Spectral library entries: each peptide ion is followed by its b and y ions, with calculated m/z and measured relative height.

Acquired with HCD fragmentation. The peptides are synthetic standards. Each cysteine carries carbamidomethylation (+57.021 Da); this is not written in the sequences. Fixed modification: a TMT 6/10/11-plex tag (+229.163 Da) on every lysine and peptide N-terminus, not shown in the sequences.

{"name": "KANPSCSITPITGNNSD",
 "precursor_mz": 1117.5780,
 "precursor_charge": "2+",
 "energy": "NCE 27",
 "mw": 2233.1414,
 "mz": [335.120,449.163,506.184,587.428,607.232,658.465,658.873,709.397,720.316,757.924,772.508,814.466,817.369,864.990,869.561,893.500,918.416,950.522,956.593,1007.543,1051.059,1118.532,1203.656,1316.740,1417.787,1462.648,1627.924,1728.972,1785.993],
 "I": [2,4,4,10,39,7,14,60,2,2,32,35,100,34,1,8,32,21,6,23,18,10,9,32,66,5,12,2,1],
 "ion": ["y_3","y_4","y_5","b_1","y_6","b_2","b_8 2+","b_9 2+","y_7","b_10 2+","b_3","b_11 2+","y_8","b_12 2+","b_4","b_13 2+","y_9","b_14 2+","b_5","b_15 2+","b_16 2+","y_11","b_7","b_8","b_9","y_14","b_11","b_12","b_13"]}

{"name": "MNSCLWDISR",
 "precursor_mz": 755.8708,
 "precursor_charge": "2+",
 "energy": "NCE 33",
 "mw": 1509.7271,
 "mz": [175.119,262.151,361.211,375.235,475.254,490.262,562.286,676.341,722.316,789.425,835.400,949.456,1021.480,1036.488,1136.507,1150.531,1249.591,1336.623],
 "I": [37,10,21,100,11,7,6,5,18,3,21,3,6,4,33,10,3,4],
 "ion": ["y_1","y_2","b_1","y_3","b_2","y_4","b_3","y_5","b_4","y_6","b_5","y_7","b_6","y_8","b_7","y_9","b_8","b_9"]}

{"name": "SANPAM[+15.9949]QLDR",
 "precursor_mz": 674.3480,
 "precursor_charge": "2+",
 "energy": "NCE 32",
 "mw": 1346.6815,
 "mz": [175.119,290.146,317.202,388.239,403.230,502.282,531.289,599.335,670.372,749.361,817.408,846.414,945.466,960.457,1031.494,1058.550,1173.577],
 "I": [100,5,24,26,4,69,6,8,37,2,11,18,10,8,8,3,29],
 "ion": ["y_1","y_2","b_1","b_2","y_3","b_3","y_4","b_4","b_5","y_6","b_6","y_7","b_7","y_8","y_9","b_8","b_9"]}

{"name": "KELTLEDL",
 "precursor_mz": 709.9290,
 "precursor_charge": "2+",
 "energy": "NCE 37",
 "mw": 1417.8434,
 "mz": [132.102,247.129,376.171,465.805,522.347,586.868,644.382,716.471,829.555,930.602,1043.687,1172.729,1287.756],
 "I": [10,11,2,100,36,40,65,14,8,10,2,2,1],
 "ion": ["y_1","y_2","y_3","b_4 2+","b_5 2+","b_6 2+","b_7 2+","b_2","b_3","b_4","b_5","b_6","b_7"]}

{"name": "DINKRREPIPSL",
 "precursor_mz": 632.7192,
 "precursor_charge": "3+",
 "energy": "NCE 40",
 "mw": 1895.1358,
 "mz": [132.102,219.134,316.187,345.197,458.281,465.295,484.288,526.324,543.345,572.324,662.917,685.917,719.938,734.443,776.480,811.467],
 "I": [5,23,100,54,11,11,29,6,10,8,6,9,24,6,49,10],
 "ion": ["y_1","y_2","y_3","b_1","b_2","b_4 2+","y_8 2+","y_5","b_5 2+","b_3","y_9 2+","b_7 2+","y_10 2+","b_8 2+","y_11 2+","y_7"]}

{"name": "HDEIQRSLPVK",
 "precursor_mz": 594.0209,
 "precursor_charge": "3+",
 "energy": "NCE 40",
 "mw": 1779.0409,
 "mz": [184.118,241.632,286.702,306.153,362.695,367.229,376.276,426.724,464.811,475.344,482.256,504.775,528.840,548.291,572.397,585.382,604.833,611.299,649.903,653.359,685.481,702.893,707.417,724.383,772.513,852.441,928.614,1008.542,1208.658,1298.799,1413.826],
 "I": [1,2,10,11,5,15,58,7,4,18,46,15,2,9,100,15,5,44,34,5,14,6,18,28,18,13,2,2,2,1,2],
 "ion": ["b_1 2+","b_2 2+","y_3 2+","b_3 2+","b_4 2+","b_1","y_1","b_5 2+","y_6 2+","y_2","b_2","b_6 2+","y_7 2+","b_7 2+","y_3","y_8 2+","b_8 2+","b_3","y_9 2+","b_9 2+","y_4","b_10 2+","y_10 2+","b_4","y_5","b_5","y_6","b_6","b_8","y_9","y_10"]}

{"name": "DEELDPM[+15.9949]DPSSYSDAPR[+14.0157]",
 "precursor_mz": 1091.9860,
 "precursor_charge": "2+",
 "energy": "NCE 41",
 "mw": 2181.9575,
 "mz": [189.135,286.187,345.197,357.224,472.251,474.240,559.283,603.282,716.366,722.347,809.379,831.393,896.411,928.446,993.464,1108.491,1190.508],
 "I": [27,15,34,80,4,35,3,61,20,3,5,100,2,2,79,5,3],
 "ion": ["y_1","y_2","b_1","y_3","y_4","b_2","y_5","b_3","b_4","y_6","y_7","b_5","y_8","b_6","y_9","y_10","b_8"]}

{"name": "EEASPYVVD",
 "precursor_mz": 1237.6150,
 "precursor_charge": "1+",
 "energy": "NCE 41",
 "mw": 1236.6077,
 "mz": [359.213,488.255,559.292,646.325,743.377,906.441,1005.509],
 "I": [44,100,46,38,7,11,2],
 "ion": ["b_1","b_2","b_3","b_4","b_5","b_6","b_7"]}

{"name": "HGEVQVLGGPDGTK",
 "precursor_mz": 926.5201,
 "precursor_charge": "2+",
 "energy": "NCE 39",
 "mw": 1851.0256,
 "mz": [367.229,376.276,424.251,477.323,525.301,534.345,553.293,649.372,652.362,746.425,780.420,803.446,860.468,879.489,973.552,992.573,1049.594,1072.620,1106.616,1200.679,1299.747,1318.695,1485.811],
 "I": [48,36,16,11,24,100,80,4,36,23,75,25,50,39,28,19,10,9,6,6,5,12,4],
 "ion": ["b_1","y_1","b_2","y_2","b_8 2+","y_3","b_3","y_4","b_4","y_5","b_5","y_6","y_7","b_6","y_8","b_7","b_8","y_9","b_9","y_10","y_11","b_11","y_13"]}

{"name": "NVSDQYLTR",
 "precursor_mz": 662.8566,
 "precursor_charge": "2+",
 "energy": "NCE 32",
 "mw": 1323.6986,
 "mz": [175.119,344.213,443.282,530.314,645.341,680.373,773.399,882.432,936.462,981.500,1049.547,1150.594],
 "I": [29,24,18,6,100,88,41,18,35,12,18,12],
 "ion": ["y_1","b_1","b_2","b_3","b_4","y_5","b_5","y_7","b_6","y_8","b_7","b_8"]}

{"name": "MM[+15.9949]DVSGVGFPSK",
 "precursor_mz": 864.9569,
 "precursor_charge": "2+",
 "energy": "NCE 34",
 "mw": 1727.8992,
 "mz": [361.211,376.276,463.308,508.246,560.361,623.273,684.855,707.429,722.341,764.450,809.373,863.519,866.395,920.540,965.463,1007.572,1022.485,1106.641,1169.553,1221.668,1353.638],
 "I": [23,35,4,4,100,27,2,13,11,42,7,8,8,17,10,23,7,23,13,5,3],
 "ion": ["b_1","y_1","y_2","b_2","y_3","b_3","y_11 2+","y_4","b_4","y_5","b_5","y_6","b_6","y_7","b_7","y_8","b_8","y_9","b_9","y_10","b_11"]}

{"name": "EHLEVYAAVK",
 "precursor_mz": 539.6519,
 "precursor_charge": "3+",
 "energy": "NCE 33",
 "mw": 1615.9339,
 "mz": [248.639,305.182,359.213,369.703,376.276,419.237,475.344,496.272,500.769,536.287,546.381,609.356,617.418,738.398,780.482,837.467,879.550],
 "I": [4,19,4,100,58,58,42,38,13,6,52,11,44,29,19,17,4],
 "ion": ["b_2 2+","b_3 2+","b_1","b_4 2+","y_1","b_5 2+","y_2","b_2","b_6 2+","b_7 2+","y_3","b_3","y_4","b_4","y_5","b_5","y_6"]}

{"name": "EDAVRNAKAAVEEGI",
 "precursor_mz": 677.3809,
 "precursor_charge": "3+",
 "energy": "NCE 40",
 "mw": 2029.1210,
 "mz": [132.102,189.123,318.166,359.213,400.727,457.748,474.240,493.267,545.277,546.277,615.848,644.345,671.896,693.899,707.414,742.933,743.433,778.952,792.467,800.446,836.465,856.988,914.489,921.510,950.020,985.526,1230.689],
 "I": [40,43,5,25,23,9,100,3,46,11,4,28,10,7,20,36,25,56,15,4,8,18,5,5,5,6,3],
 "ion": ["y_1","y_2","y_3","b_1","b_5 2+","b_6 2+","b_2","b_7 2+","b_3","y_5","y_10 2+","b_4","b_8 2+","y_11 2+","b_9 2+","b_10 2+","y_12 2+","y_13 2+","b_11 2+","b_5","y_14 2+","b_12 2+","b_6","b_13 2+","b_14 2+","b_7","y_10"]}